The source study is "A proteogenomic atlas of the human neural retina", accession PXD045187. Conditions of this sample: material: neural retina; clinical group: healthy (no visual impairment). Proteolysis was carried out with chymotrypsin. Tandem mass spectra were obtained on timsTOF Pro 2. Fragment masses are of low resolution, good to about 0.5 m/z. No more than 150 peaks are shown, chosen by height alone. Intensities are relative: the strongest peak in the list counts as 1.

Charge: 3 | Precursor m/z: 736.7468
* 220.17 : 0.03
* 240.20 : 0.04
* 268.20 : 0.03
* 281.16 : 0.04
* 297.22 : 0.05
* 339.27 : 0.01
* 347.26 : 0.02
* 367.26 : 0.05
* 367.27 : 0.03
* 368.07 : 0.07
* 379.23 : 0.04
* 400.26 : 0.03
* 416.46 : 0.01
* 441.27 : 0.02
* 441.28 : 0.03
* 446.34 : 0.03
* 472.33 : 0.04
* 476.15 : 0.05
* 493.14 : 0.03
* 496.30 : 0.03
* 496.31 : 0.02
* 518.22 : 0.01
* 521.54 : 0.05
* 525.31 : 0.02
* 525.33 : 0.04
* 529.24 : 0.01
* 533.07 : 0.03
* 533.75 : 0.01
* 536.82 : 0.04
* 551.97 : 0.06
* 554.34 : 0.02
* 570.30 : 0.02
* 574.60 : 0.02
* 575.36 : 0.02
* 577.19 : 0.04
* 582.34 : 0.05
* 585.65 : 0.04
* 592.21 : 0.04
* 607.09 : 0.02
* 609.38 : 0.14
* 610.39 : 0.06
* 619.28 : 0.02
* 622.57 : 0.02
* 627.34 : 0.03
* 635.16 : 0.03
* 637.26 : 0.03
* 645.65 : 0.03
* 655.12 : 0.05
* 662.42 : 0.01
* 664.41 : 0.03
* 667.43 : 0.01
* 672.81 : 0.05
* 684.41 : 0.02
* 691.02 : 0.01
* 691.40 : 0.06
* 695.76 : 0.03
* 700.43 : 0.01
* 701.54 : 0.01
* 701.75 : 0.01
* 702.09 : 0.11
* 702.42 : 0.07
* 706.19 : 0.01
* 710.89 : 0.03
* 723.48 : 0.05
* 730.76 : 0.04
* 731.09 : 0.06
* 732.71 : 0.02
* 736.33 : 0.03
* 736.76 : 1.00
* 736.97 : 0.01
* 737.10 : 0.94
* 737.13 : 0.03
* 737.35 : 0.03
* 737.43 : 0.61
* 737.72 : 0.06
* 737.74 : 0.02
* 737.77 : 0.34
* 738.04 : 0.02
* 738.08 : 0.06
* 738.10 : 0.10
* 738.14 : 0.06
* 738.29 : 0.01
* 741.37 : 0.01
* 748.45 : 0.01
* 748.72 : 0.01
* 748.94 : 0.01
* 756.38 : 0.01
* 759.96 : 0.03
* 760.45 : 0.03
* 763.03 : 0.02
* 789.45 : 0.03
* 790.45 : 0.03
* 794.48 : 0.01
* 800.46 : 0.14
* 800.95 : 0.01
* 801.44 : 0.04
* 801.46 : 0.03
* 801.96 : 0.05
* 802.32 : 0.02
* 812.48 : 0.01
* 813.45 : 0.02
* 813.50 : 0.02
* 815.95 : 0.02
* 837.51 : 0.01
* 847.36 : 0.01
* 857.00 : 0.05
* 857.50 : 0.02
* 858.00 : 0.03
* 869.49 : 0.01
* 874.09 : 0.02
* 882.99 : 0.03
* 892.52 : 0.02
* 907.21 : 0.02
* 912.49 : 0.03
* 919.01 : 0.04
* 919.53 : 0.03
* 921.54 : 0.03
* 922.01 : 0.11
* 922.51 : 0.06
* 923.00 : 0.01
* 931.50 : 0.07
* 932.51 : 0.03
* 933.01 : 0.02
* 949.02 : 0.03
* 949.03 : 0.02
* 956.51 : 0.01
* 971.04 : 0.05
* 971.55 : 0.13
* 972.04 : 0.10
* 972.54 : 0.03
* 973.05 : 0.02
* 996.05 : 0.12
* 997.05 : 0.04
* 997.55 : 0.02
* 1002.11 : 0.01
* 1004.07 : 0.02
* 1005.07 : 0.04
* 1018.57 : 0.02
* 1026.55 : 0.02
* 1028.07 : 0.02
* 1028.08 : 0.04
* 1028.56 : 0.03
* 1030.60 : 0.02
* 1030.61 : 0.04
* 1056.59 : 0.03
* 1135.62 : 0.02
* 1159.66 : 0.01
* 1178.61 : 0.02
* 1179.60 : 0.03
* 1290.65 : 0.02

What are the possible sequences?
PGIVELPTLEELKVDEVKIS, probability 99%

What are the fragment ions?
a(3) = 240.20; b(3) = 268.20; a(4) = 339.27; y(3) = 347.26; b(4) = 367.26; y(4) = 446.34; b(5) = 496.30; b(10)++ = 525.33; y(5) = 575.36; b(6) = 609.38; b(6) 13C = 610.39; b(7) = 706.19; p-H2O+++ = 731.09; b(14)++ = 759.96; y(7) = 789.45; y(14)++ = 800.46; y(15)++ = 857.00; y(16)++ = 921.54; b(17)++ = 931.50; y(17)++ = 971.04; b(18)++ = 996.05; y(18)++ = 1028.08; y(9) = 1030.61; y(10) = 1159.66; b(11) = 1178.61

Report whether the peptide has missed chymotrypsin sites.
Yes, 2; the enzyme did not cut after L9 and L12.

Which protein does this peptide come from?
NADH dehydrogenase [ubiquinone] 1 alpha subcomplex subunit 8 (NDUFA8, P51970), residues 2 to 21.

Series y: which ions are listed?
y3, y4, y5, y7, y9, y10, y14, y15, y16, y17 and y18.

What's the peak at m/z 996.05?
m/z 996.05: b(18)++, the first 18 residues (PGIVELPTLEELKVDEVK), charge 2+.